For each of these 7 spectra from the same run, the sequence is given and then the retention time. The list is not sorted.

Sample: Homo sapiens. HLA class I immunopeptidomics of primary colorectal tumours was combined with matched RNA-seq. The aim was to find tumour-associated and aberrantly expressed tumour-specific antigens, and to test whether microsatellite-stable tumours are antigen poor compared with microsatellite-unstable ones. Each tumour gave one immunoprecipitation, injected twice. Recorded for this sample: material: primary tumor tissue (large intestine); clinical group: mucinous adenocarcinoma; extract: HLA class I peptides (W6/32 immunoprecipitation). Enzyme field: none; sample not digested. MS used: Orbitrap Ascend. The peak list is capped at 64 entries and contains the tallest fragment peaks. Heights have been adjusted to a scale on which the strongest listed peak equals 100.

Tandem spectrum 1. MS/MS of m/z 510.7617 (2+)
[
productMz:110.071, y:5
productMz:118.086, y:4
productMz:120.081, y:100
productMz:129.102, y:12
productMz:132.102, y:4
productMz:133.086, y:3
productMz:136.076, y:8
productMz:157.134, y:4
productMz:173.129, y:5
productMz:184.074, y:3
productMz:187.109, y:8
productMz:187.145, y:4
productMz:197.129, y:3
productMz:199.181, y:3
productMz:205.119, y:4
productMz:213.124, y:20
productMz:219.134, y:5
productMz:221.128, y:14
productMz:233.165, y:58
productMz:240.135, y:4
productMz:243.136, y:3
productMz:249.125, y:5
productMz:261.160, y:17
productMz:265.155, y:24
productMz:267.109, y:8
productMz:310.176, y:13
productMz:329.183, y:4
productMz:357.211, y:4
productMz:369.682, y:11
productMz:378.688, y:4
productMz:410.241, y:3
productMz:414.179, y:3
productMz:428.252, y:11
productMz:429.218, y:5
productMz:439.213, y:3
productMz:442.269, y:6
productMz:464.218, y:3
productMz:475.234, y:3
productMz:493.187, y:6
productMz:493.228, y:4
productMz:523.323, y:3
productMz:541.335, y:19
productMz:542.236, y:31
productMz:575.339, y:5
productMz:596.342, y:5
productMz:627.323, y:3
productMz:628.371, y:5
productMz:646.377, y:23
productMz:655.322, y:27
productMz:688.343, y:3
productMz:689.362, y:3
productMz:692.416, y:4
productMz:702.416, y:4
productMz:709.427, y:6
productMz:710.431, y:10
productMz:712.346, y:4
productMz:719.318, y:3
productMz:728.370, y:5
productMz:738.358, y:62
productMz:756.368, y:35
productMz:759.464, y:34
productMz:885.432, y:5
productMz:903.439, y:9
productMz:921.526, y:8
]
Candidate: HEFGAITFV (confident, 99%)
What each peak is:
[
productMz:110.071, y:5, ion:H immonium
productMz:118.086, y:4, ion:y1
productMz:120.081, y:100, ion:F immonium
productMz:129.102, y:12, ion:none
productMz:132.102, y:4, ion:none
productMz:133.086, y:3, ion:none
productMz:136.076, y:8, ion:none
productMz:157.134, y:4, ion:none
productMz:173.129, y:5, ion:none
productMz:184.074, y:3, ion:none
productMz:187.109, y:8, ion:none
productMz:187.145, y:4, ion:none
productMz:197.129, y:3, ion:none
productMz:199.181, y:3, ion:none
productMz:205.119, y:4, ion:none
productMz:213.124, y:20, ion:none
productMz:219.134, y:5, ion:none
productMz:221.128, y:14, ion:internal-TF-CO
productMz:233.165, y:58, ion:none
productMz:240.135, y:4, ion:none
productMz:243.136, y:3, ion:none
productMz:249.125, y:5, ion:internal-TF
productMz:261.160, y:17, ion:none
productMz:265.155, y:24, ion:y2
productMz:267.109, y:8, ion:b2
productMz:310.176, y:13, ion:none
productMz:329.183, y:4, ion:none
productMz:357.211, y:4, ion:none
productMz:369.682, y:11, ion:b7-H2O++
productMz:378.688, y:4, ion:b7++
productMz:410.241, y:3, ion:none
productMz:414.179, y:3, ion:b3
productMz:428.252, y:11, ion:none
productMz:429.218, y:5, ion:none
productMz:439.213, y:3, ion:none
productMz:442.269, y:6, ion:none
productMz:464.218, y:3, ion:none
productMz:475.234, y:3, ion:none
productMz:493.187, y:6, ion:none
productMz:493.228, y:4, ion:none
productMz:523.323, y:3, ion:none
productMz:541.335, y:19, ion:none
productMz:542.236, y:31, ion:b5
productMz:575.339, y:5, ion:none
productMz:596.342, y:5, ion:none
productMz:627.323, y:3, ion:a6
productMz:628.371, y:5, ion:none
productMz:646.377, y:23, ion:none
productMz:655.322, y:27, ion:b6
productMz:688.343, y:3, ion:none
productMz:689.362, y:3, ion:none
productMz:692.416, y:4, ion:none
productMz:702.416, y:4, ion:none
productMz:709.427, y:6, ion:none
productMz:710.431, y:10, ion:none
productMz:712.346, y:4, ion:none
productMz:719.318, y:3, ion:none
productMz:728.370, y:5, ion:a7
productMz:738.358, y:62, ion:b7-H2O
productMz:756.368, y:35, ion:b7
productMz:759.464, y:34, ion:none
productMz:885.432, y:5, ion:b8-H2O
productMz:903.439, y:9, ion:b8
productMz:921.526, y:8, ion:none
]
tR = 91.7 min

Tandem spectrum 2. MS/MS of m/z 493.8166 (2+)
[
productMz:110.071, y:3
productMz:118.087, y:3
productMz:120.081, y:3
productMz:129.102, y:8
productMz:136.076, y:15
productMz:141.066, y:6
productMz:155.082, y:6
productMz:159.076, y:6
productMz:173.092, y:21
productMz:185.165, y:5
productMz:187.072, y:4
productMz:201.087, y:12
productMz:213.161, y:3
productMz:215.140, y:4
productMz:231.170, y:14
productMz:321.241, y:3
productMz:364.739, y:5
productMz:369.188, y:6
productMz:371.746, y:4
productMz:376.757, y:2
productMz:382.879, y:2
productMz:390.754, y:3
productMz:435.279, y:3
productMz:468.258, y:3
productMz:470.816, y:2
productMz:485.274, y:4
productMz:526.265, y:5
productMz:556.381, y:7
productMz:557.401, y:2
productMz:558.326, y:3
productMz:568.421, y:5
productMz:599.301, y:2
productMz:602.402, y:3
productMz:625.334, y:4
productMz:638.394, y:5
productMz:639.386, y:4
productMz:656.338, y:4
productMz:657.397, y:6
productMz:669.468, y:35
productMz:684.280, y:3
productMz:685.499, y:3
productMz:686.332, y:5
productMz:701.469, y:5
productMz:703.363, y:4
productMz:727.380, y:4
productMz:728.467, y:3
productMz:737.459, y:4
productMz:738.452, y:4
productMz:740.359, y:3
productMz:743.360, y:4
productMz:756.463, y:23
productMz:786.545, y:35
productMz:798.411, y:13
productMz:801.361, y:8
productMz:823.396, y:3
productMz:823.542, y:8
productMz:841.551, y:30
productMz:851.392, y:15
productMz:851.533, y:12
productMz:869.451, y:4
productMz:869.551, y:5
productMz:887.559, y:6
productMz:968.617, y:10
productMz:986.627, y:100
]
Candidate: AETKKVVLV (confident, 99%)
What each peak is:
[
productMz:110.071, y:3, ion:none
productMz:118.087, y:3, ion:y1
productMz:120.081, y:3, ion:none
productMz:129.102, y:8, ion:none
productMz:136.076, y:15, ion:none
productMz:141.066, y:6, ion:none
productMz:155.082, y:6, ion:none
productMz:159.076, y:6, ion:none
productMz:173.092, y:21, ion:a2
productMz:185.165, y:5, ion:none
productMz:187.072, y:4, ion:none
productMz:201.087, y:12, ion:b2
productMz:213.161, y:3, ion:y2-H2O
productMz:215.140, y:4, ion:none
productMz:231.170, y:14, ion:y2
productMz:321.241, y:3, ion:none
productMz:364.739, y:5, ion:none
productMz:369.188, y:6, ion:none
productMz:371.746, y:4, ion:none
productMz:376.757, y:2, ion:none
productMz:382.879, y:2, ion:none
productMz:390.754, y:3, ion:none
productMz:435.279, y:3, ion:b8++
productMz:468.258, y:3, ion:none
productMz:470.816, y:2, ion:none
productMz:485.274, y:4, ion:none
productMz:526.265, y:5, ion:none
productMz:556.381, y:7, ion:none
productMz:557.401, y:2, ion:y5
productMz:558.326, y:3, ion:b5
productMz:568.421, y:5, ion:none
productMz:599.301, y:2, ion:none
productMz:602.402, y:3, ion:none
productMz:625.334, y:4, ion:none
productMz:638.394, y:5, ion:none
productMz:639.386, y:4, ion:b6-H2O
productMz:656.338, y:4, ion:none
productMz:657.397, y:6, ion:b6
productMz:669.468, y:35, ion:none
productMz:684.280, y:3, ion:none
productMz:685.499, y:3, ion:y6
productMz:686.332, y:5, ion:none
productMz:701.469, y:5, ion:none
productMz:703.363, y:4, ion:none
productMz:727.380, y:4, ion:none
productMz:728.467, y:3, ion:a7
productMz:737.459, y:4, ion:none
productMz:738.452, y:4, ion:b7-H2O
productMz:740.359, y:3, ion:none
productMz:743.360, y:4, ion:none
productMz:756.463, y:23, ion:b7
productMz:786.545, y:35, ion:y7
productMz:798.411, y:13, ion:none
productMz:801.361, y:8, ion:none
productMz:823.396, y:3, ion:none
productMz:823.542, y:8, ion:none
productMz:841.551, y:30, ion:a8
productMz:851.392, y:15, ion:none
productMz:851.533, y:12, ion:b8-H2O
productMz:869.451, y:4, ion:none
productMz:869.551, y:5, ion:b8
productMz:887.559, y:6, ion:none
productMz:968.617, y:10, ion:none
productMz:986.627, y:100, ion:prec
]
tR = 36.6 min

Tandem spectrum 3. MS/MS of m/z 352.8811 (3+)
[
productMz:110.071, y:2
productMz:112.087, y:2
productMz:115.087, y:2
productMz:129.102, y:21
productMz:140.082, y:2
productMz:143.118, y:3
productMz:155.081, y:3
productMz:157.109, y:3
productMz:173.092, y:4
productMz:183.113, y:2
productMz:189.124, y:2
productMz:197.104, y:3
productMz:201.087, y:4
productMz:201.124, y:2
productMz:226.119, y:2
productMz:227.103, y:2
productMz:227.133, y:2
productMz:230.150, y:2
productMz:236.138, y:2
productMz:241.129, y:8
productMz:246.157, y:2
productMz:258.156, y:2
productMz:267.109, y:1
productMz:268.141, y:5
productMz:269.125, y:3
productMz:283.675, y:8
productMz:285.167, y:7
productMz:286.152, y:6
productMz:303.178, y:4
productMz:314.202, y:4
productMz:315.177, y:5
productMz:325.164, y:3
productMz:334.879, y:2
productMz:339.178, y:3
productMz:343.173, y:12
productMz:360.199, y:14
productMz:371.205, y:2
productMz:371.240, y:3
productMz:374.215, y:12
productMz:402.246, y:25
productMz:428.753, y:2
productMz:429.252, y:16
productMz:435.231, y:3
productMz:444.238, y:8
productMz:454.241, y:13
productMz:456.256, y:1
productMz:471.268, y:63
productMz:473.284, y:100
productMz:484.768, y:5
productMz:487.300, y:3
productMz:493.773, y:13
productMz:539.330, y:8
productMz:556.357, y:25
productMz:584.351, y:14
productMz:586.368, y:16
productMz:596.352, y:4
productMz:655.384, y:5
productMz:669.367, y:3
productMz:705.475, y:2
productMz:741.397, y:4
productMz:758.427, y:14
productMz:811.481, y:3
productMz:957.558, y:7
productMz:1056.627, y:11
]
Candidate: REGKIAGRAV (confident, 99%)
What each peak is:
[
productMz:110.071, y:2, ion:none
productMz:112.087, y:2, ion:R-NH3 immonium
productMz:115.087, y:2, ion:none
productMz:129.102, y:21, ion:none
productMz:140.082, y:2, ion:none
productMz:143.118, y:3, ion:none
productMz:155.081, y:3, ion:none
productMz:157.109, y:3, ion:none
productMz:173.092, y:4, ion:none
productMz:183.113, y:2, ion:none
productMz:189.124, y:2, ion:y2
productMz:197.104, y:3, ion:none
productMz:201.087, y:4, ion:none
productMz:201.124, y:2, ion:none
productMz:226.119, y:2, ion:none
productMz:227.103, y:2, ion:none
productMz:227.133, y:2, ion:b4-H2O++
productMz:230.150, y:2, ion:none
productMz:236.138, y:2, ion:b4++
productMz:241.129, y:8, ion:none
productMz:246.157, y:2, ion:none
productMz:258.156, y:2, ion:a2
productMz:267.109, y:1, ion:none
productMz:268.141, y:5, ion:b2-H2O
productMz:269.125, y:3, ion:b2-NH3
productMz:283.675, y:8, ion:b5-H2O++
productMz:285.167, y:7, ion:internal-AGR
productMz:286.152, y:6, ion:b2
productMz:303.178, y:4, ion:none
productMz:314.202, y:4, ion:none
productMz:315.177, y:5, ion:a3
productMz:325.164, y:3, ion:b3-H2O
productMz:334.879, y:2, ion:none
productMz:339.178, y:3, ion:none
productMz:343.173, y:12, ion:b3
productMz:360.199, y:14, ion:none
productMz:371.205, y:2, ion:none
productMz:371.240, y:3, ion:none
productMz:374.215, y:12, ion:none
productMz:402.246, y:25, ion:y4
productMz:428.753, y:2, ion:none
productMz:429.252, y:16, ion:none
productMz:435.231, y:3, ion:none
productMz:444.238, y:8, ion:none
productMz:454.241, y:13, ion:b4-NH3
productMz:456.256, y:1, ion:y5-NH3
productMz:471.268, y:63, ion:b4
productMz:473.284, y:100, ion:y5
productMz:484.768, y:5, ion:none
productMz:487.300, y:3, ion:none
productMz:493.773, y:13, ion:none
productMz:539.330, y:8, ion:none
productMz:556.357, y:25, ion:a5
productMz:584.351, y:14, ion:b5
productMz:586.368, y:16, ion:y6
productMz:596.352, y:4, ion:none
productMz:655.384, y:5, ion:b6
productMz:669.367, y:3, ion:none
productMz:705.475, y:2, ion:none
productMz:741.397, y:4, ion:none
productMz:758.427, y:14, ion:none
productMz:811.481, y:3, ion:none
productMz:957.558, y:7, ion:none
productMz:1056.627, y:11, ion:prec
]
tR = 17.6 min

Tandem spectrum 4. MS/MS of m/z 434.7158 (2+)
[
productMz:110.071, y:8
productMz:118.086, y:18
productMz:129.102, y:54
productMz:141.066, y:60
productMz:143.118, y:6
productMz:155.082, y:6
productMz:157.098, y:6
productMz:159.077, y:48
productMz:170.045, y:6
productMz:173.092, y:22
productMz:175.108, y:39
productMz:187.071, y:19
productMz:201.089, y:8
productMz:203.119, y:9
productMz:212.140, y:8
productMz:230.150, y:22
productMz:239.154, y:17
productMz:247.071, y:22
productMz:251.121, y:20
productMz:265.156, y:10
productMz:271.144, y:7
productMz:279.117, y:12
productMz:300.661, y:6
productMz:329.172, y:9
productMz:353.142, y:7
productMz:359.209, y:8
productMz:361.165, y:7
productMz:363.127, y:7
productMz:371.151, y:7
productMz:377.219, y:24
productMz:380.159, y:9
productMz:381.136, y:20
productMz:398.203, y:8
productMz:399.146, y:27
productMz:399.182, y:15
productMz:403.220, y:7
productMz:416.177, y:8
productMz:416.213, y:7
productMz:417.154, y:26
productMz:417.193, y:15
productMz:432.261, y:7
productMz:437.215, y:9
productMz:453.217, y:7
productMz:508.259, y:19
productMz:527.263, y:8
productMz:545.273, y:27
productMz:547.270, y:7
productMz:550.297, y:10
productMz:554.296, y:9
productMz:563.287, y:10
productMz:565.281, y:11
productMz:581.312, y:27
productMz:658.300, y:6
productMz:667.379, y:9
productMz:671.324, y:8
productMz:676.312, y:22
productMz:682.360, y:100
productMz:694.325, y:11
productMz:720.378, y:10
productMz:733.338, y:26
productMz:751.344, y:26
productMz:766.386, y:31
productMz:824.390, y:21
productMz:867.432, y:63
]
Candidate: GETKFMGV (confident, 99%)
What each peak is:
[
productMz:110.071, y:8, ion:none
productMz:118.086, y:18, ion:y1
productMz:129.102, y:54, ion:none
productMz:141.066, y:60, ion:none
productMz:143.118, y:6, ion:none
productMz:155.082, y:6, ion:none
productMz:157.098, y:6, ion:y2-H2O
productMz:159.077, y:48, ion:a2
productMz:170.045, y:6, ion:none
productMz:173.092, y:22, ion:none
productMz:175.108, y:39, ion:y2
productMz:187.071, y:19, ion:b2
productMz:201.089, y:8, ion:none
productMz:203.119, y:9, ion:none
productMz:212.140, y:8, ion:none
productMz:230.150, y:22, ion:none
productMz:239.154, y:17, ion:none
productMz:247.071, y:22, ion:none
productMz:251.121, y:20, ion:none
productMz:265.156, y:10, ion:none
productMz:271.144, y:7, ion:none
productMz:279.117, y:12, ion:none
productMz:300.661, y:6, ion:none
productMz:329.172, y:9, ion:none
productMz:353.142, y:7, ion:none
productMz:359.209, y:8, ion:internal-TKF-H2O
productMz:361.165, y:7, ion:none
productMz:363.127, y:7, ion:none
productMz:371.151, y:7, ion:none
productMz:377.219, y:24, ion:internal-TKF
productMz:380.159, y:9, ion:none
productMz:381.136, y:20, ion:none
productMz:398.203, y:8, ion:b4-H2O
productMz:399.146, y:27, ion:none
productMz:399.182, y:15, ion:none
productMz:403.220, y:7, ion:none
productMz:416.177, y:8, ion:none
productMz:416.213, y:7, ion:b4
productMz:417.154, y:26, ion:none
productMz:417.193, y:15, ion:none
productMz:432.261, y:7, ion:none
productMz:437.215, y:9, ion:none
productMz:453.217, y:7, ion:y4
productMz:508.259, y:19, ion:internal-TKFM
productMz:527.263, y:8, ion:none
productMz:545.273, y:27, ion:b5-H2O
productMz:547.270, y:7, ion:none
productMz:550.297, y:10, ion:none
productMz:554.296, y:9, ion:none
productMz:563.287, y:10, ion:b5
productMz:565.281, y:11, ion:none
productMz:581.312, y:27, ion:y5
productMz:658.300, y:6, ion:none
productMz:667.379, y:9, ion:none
productMz:671.324, y:8, ion:none
productMz:676.312, y:22, ion:b6-H2O
productMz:682.360, y:100, ion:y6
productMz:694.325, y:11, ion:b6
productMz:720.378, y:10, ion:none
productMz:733.338, y:26, ion:b7-H2O
productMz:751.344, y:26, ion:b7
productMz:766.386, y:31, ion:none
productMz:824.390, y:21, ion:none
productMz:867.432, y:63, ion:none
]
tR = 58.9 min

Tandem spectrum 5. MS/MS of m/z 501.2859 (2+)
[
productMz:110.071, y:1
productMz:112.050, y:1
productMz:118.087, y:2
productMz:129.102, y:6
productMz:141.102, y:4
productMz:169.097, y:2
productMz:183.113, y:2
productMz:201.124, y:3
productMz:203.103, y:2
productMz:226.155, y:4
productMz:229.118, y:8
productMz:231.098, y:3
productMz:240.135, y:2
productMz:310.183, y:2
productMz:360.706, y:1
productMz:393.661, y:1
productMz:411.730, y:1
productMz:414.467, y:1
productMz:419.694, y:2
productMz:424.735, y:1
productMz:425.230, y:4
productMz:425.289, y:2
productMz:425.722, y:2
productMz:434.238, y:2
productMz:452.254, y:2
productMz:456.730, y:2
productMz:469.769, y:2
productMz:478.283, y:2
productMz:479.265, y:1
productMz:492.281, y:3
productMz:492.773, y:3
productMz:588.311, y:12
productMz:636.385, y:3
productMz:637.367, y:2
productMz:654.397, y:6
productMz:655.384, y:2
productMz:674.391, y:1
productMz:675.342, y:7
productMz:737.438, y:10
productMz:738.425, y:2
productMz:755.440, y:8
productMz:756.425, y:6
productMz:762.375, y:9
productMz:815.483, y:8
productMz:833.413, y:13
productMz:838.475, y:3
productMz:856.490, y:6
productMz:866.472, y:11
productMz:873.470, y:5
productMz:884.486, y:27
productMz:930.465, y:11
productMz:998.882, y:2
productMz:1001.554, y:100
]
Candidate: KPKATQTEV (confident, 99%)
What each peak is:
[
productMz:110.071, y:1, ion:none
productMz:112.050, y:1, ion:none
productMz:118.087, y:2, ion:y1
productMz:129.102, y:6, ion:none
productMz:141.102, y:4, ion:none
productMz:169.097, y:2, ion:none
productMz:183.113, y:2, ion:none
productMz:201.124, y:3, ion:none
productMz:203.103, y:2, ion:none
productMz:226.155, y:4, ion:b2
productMz:229.118, y:8, ion:y2-H2O
productMz:231.098, y:3, ion:none
productMz:240.135, y:2, ion:none
productMz:310.183, y:2, ion:none
productMz:360.706, y:1, ion:none
productMz:393.661, y:1, ion:none
productMz:411.730, y:1, ion:none
productMz:414.467, y:1, ion:none
productMz:419.694, y:2, ion:none
productMz:424.735, y:1, ion:none
productMz:425.230, y:4, ion:none
productMz:425.289, y:2, ion:b4
productMz:425.722, y:2, ion:none
productMz:434.238, y:2, ion:none
productMz:452.254, y:2, ion:none
productMz:456.730, y:2, ion:none
productMz:469.769, y:2, ion:none
productMz:478.283, y:2, ion:none
productMz:479.265, y:1, ion:none
productMz:492.281, y:3, ion:prec-H2O++
productMz:492.773, y:3, ion:prec-NH3++
productMz:588.311, y:12, ion:none
productMz:636.385, y:3, ion:b6-H2O
productMz:637.367, y:2, ion:b6-NH3
productMz:654.397, y:6, ion:b6
productMz:655.384, y:2, ion:none
productMz:674.391, y:1, ion:none
productMz:675.342, y:7, ion:none
productMz:737.438, y:10, ion:b7-H2O
productMz:738.425, y:2, ion:none
productMz:755.440, y:8, ion:b7
productMz:756.425, y:6, ion:none
productMz:762.375, y:9, ion:none
productMz:815.483, y:8, ion:none
productMz:833.413, y:13, ion:none
productMz:838.475, y:3, ion:none
productMz:856.490, y:6, ion:a8
productMz:866.472, y:11, ion:b8-H2O
productMz:873.470, y:5, ion:y8
productMz:884.486, y:27, ion:b8
productMz:930.465, y:11, ion:none
productMz:998.882, y:2, ion:none
productMz:1001.554, y:100, ion:none
]
tR = 12.1 min

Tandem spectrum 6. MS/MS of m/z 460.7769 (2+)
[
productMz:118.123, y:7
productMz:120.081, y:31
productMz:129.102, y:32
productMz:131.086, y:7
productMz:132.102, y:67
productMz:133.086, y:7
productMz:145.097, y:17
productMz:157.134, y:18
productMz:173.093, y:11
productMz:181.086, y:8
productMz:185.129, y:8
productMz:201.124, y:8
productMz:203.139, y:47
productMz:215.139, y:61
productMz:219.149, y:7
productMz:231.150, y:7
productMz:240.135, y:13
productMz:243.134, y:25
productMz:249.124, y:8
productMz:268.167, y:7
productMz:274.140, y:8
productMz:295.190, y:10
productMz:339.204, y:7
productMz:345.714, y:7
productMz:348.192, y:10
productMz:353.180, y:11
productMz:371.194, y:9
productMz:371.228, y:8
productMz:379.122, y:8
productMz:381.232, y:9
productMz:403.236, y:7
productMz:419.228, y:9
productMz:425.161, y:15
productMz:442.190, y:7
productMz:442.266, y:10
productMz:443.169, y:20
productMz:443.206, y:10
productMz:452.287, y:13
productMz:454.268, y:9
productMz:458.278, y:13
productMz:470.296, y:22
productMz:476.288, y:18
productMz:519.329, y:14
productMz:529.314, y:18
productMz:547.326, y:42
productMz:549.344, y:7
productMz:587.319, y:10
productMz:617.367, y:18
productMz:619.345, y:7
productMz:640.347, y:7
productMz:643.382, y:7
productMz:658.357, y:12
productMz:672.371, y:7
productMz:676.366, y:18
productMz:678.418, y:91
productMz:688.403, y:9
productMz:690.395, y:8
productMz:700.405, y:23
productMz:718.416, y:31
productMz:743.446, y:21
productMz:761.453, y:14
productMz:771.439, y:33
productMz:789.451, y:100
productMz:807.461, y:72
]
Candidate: LEKVFTAI (confident, 99%)
What each peak is:
[
productMz:118.123, y:7, ion:none
productMz:120.081, y:31, ion:F immonium
productMz:129.102, y:32, ion:none
productMz:131.086, y:7, ion:none
productMz:132.102, y:67, ion:y1
productMz:133.086, y:7, ion:none
productMz:145.097, y:17, ion:internal-TA-CO
productMz:157.134, y:18, ion:none
productMz:173.093, y:11, ion:internal-TA
productMz:181.086, y:8, ion:none
productMz:185.129, y:8, ion:y2-H2O
productMz:201.124, y:8, ion:none
productMz:203.139, y:47, ion:y2
productMz:215.139, y:61, ion:a2
productMz:219.149, y:7, ion:none
productMz:231.150, y:7, ion:none
productMz:240.135, y:13, ion:none
productMz:243.134, y:25, ion:b2
productMz:249.124, y:8, ion:internal-FT
productMz:268.167, y:7, ion:none
productMz:274.140, y:8, ion:none
productMz:295.190, y:10, ion:none
productMz:339.204, y:7, ion:none
productMz:345.714, y:7, ion:none
productMz:348.192, y:10, ion:internal-VFT
productMz:353.180, y:11, ion:none
productMz:371.194, y:9, ion:none
productMz:371.228, y:8, ion:b3
productMz:379.122, y:8, ion:none
productMz:381.232, y:9, ion:none
productMz:403.236, y:7, ion:none
productMz:419.228, y:9, ion:internal-VFTA
productMz:425.161, y:15, ion:none
productMz:442.190, y:7, ion:none
productMz:442.266, y:10, ion:none
productMz:443.169, y:20, ion:none
productMz:443.206, y:10, ion:none
productMz:452.287, y:13, ion:b4-H2O
productMz:454.268, y:9, ion:none
productMz:458.278, y:13, ion:none
productMz:470.296, y:22, ion:b4
productMz:476.288, y:18, ion:internal-KVFT
productMz:519.329, y:14, ion:none
productMz:529.314, y:18, ion:none
productMz:547.326, y:42, ion:none
productMz:549.344, y:7, ion:none
productMz:587.319, y:10, ion:none
productMz:617.367, y:18, ion:b5
productMz:619.345, y:7, ion:none
productMz:640.347, y:7, ion:none
productMz:643.382, y:7, ion:none
productMz:658.357, y:12, ion:none
productMz:672.371, y:7, ion:none
productMz:676.366, y:18, ion:none
productMz:678.418, y:91, ion:y6
productMz:688.403, y:9, ion:none
productMz:690.395, y:8, ion:none
productMz:700.405, y:23, ion:b6-H2O
productMz:718.416, y:31, ion:b6
productMz:743.446, y:21, ion:none
productMz:761.453, y:14, ion:a7
productMz:771.439, y:33, ion:b7-H2O
productMz:789.451, y:100, ion:b7
productMz:807.461, y:72, ion:y7
]
tR = 76.4 min

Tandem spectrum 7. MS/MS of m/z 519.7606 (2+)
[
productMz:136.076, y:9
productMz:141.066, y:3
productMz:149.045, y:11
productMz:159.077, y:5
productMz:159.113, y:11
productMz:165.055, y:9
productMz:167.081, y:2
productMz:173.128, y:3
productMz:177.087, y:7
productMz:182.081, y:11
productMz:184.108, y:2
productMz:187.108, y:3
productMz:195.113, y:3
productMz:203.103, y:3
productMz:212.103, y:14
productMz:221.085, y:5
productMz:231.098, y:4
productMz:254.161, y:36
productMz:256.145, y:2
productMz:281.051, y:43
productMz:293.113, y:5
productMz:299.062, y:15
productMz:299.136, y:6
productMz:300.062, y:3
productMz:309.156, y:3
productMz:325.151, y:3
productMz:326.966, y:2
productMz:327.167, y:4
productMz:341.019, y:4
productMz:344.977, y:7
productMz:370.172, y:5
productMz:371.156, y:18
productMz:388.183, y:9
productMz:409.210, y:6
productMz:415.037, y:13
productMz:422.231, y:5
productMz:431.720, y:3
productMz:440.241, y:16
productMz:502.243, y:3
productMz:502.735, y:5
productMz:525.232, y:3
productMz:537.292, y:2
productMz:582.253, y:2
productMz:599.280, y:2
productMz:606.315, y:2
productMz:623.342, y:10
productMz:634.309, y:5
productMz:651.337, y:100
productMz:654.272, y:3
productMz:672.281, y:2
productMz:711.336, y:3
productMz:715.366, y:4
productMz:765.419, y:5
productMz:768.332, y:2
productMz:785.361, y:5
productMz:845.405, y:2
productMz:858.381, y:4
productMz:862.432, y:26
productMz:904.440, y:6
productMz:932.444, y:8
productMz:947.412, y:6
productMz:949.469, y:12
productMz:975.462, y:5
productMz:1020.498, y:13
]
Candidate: RPWPNPNSA (confident, 99%)
What each peak is:
[
productMz:136.076, y:9, ion:none
productMz:141.066, y:3, ion:none
productMz:149.045, y:11, ion:none
productMz:159.077, y:5, ion:y2-H2O
productMz:159.113, y:11, ion:none
productMz:165.055, y:9, ion:none
productMz:167.081, y:2, ion:none
productMz:173.128, y:3, ion:none
productMz:177.087, y:7, ion:y2
productMz:182.081, y:11, ion:none
productMz:184.108, y:2, ion:internal-PN-CO
productMz:187.108, y:3, ion:none
productMz:195.113, y:3, ion:none
productMz:203.103, y:3, ion:none
productMz:212.103, y:14, ion:internal-PN
productMz:221.085, y:5, ion:none
productMz:231.098, y:4, ion:none
productMz:254.161, y:36, ion:b2
productMz:256.145, y:2, ion:none
productMz:281.051, y:43, ion:none
productMz:293.113, y:5, ion:none
productMz:299.062, y:15, ion:none
productMz:299.136, y:6, ion:internal-PNS
productMz:300.062, y:3, ion:none
productMz:309.156, y:3, ion:internal-PNP
productMz:325.151, y:3, ion:none
productMz:326.966, y:2, ion:none
productMz:327.167, y:4, ion:none
productMz:341.019, y:4, ion:none
productMz:344.977, y:7, ion:none
productMz:370.172, y:5, ion:y4-H2O
productMz:371.156, y:18, ion:y4-NH3
productMz:388.183, y:9, ion:y4
productMz:409.210, y:6, ion:none
productMz:415.037, y:13, ion:none
productMz:422.231, y:5, ion:b3-H2O
productMz:431.720, y:3, ion:b7++
productMz:440.241, y:16, ion:b3
productMz:502.243, y:3, ion:none
productMz:502.735, y:5, ion:none
productMz:525.232, y:3, ion:none
productMz:537.292, y:2, ion:b4
productMz:582.253, y:2, ion:y6-NH3
productMz:599.280, y:2, ion:y6
productMz:606.315, y:2, ion:none
productMz:623.342, y:10, ion:a5
productMz:634.309, y:5, ion:b5-NH3
productMz:651.337, y:100, ion:b5
productMz:654.272, y:3, ion:none
productMz:672.281, y:2, ion:none
productMz:711.336, y:3, ion:none
productMz:715.366, y:4, ion:none
productMz:765.419, y:5, ion:none
productMz:768.332, y:2, ion:y7-NH3
productMz:785.361, y:5, ion:y7
productMz:845.405, y:2, ion:b7-NH3
productMz:858.381, y:4, ion:none
productMz:862.432, y:26, ion:b7
productMz:904.440, y:6, ion:none
productMz:932.444, y:8, ion:b8-NH3
productMz:947.412, y:6, ion:none
productMz:949.469, y:12, ion:b8
productMz:975.462, y:5, ion:none
productMz:1020.498, y:13, ion:none
]
tR = 43.2 min